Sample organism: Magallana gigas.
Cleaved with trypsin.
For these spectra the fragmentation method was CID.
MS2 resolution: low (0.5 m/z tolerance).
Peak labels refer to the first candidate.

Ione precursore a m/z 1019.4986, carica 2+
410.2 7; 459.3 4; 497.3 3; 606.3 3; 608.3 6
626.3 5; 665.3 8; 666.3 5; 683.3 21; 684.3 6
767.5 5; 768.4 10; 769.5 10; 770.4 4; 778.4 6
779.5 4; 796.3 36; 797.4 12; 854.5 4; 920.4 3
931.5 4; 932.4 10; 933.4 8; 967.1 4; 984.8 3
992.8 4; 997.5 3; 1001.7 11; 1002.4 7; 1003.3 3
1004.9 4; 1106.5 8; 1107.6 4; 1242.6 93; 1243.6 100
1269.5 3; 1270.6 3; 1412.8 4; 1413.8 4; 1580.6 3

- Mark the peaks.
  459.3 -> y5, 606.3 -> y6 +F, 769.5 -> y7 +Y, 932.4 -> y8 +Y, 1242.6 -> y11 +PNV, 1412.8 -> y13 +GI, 410.2 -> b4, 497.3 -> b5 +S, 626.3 -> b6 +E, 683.3 -> b7 +G, 796.3 -> b8 +I, 1106.5 -> b11 +PNV, 1269.5 -> b12 +Y, 608.3 -> b6-H2O, 665.3 -> b7-H2O, 778.4 -> b8-H2O, 768.4 -> a8, 684.3 -> b7 isotope, 770.4 -> y7 isotope, 797.4 -> b8 isotope, 933.4 -> y8 isotope, 1107.6 -> b11 isotope, 1413.8 -> y13 isotope

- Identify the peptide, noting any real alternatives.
  [-17.0265]-QLGQSEGIPNVYYFGPSAK (99%)

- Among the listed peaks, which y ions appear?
  y5, y6, y7, y8, y11 and y13.

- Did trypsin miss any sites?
  Missed cleavages: none.

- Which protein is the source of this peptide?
  non-specific serine/threonine protein kinase (CGI_10025836, K1QXU9), residues 89 to 107 (shared; other genes: 9).

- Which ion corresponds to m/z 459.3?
  The ion y5 accounts for m/z 459.3: the last 5 residues (GPSAK), charge 1+.